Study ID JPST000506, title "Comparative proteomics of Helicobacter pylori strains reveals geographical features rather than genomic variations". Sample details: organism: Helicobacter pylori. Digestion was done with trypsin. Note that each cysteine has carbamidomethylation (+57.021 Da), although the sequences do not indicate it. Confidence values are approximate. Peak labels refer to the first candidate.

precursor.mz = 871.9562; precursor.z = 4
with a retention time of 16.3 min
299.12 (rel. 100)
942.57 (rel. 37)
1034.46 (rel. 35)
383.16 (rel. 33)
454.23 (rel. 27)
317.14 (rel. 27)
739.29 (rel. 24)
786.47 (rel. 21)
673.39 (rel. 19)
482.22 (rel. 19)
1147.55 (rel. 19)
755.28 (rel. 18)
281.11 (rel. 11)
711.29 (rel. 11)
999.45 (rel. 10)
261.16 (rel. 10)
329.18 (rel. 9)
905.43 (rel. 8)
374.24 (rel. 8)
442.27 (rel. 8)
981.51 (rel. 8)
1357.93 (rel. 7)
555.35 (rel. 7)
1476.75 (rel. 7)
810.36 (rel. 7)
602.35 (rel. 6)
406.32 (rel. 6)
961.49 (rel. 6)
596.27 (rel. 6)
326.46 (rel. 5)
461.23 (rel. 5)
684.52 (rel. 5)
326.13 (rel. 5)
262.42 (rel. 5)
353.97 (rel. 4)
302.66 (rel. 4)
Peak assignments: nothing assigned
Call: no reliable match
Some peaks fit a peptide that may have been co-isolated: NTILILTSNVASGALLEENLSEADK/3 at m/z 872.46, with b3 329.18, b4 442.27, b5 555.35, y8 905.43, y10 1147.55